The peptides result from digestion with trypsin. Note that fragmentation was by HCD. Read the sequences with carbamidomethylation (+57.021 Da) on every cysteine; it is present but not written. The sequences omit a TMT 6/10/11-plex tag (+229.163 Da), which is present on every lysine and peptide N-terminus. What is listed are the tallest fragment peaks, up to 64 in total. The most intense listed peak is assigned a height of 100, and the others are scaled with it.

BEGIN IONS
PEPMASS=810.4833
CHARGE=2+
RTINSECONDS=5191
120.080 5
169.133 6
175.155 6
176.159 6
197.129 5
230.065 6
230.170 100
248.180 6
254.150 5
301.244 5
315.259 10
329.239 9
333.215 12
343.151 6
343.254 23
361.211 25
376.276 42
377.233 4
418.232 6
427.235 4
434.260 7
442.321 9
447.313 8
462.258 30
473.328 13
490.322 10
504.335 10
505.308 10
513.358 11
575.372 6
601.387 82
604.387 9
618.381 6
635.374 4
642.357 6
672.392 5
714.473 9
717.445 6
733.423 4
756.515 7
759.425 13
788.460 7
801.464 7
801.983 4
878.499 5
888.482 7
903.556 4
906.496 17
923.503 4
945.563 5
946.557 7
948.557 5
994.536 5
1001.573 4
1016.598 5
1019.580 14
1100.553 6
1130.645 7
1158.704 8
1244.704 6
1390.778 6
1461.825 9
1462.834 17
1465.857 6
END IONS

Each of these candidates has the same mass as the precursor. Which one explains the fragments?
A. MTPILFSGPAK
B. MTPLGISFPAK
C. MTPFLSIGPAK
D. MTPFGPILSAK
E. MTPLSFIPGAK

E, that is, MTPLSFIPGAK.

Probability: 99%
Labelled peaks:
y1: 376.276
y2: 447.313
y3: 504.335
y4: 601.387
y5: 714.473
y9: 1158.704
b1: 361.211
b2: 462.258
b4: 672.392
b5: 759.425
b6: 906.496
b7: 1019.580
b6-18: 888.482
b7-18: 1001.573
a1: 333.215
a2: 434.260
a6: 878.499
Imm-F: 120.080
cleaved tag: 230.170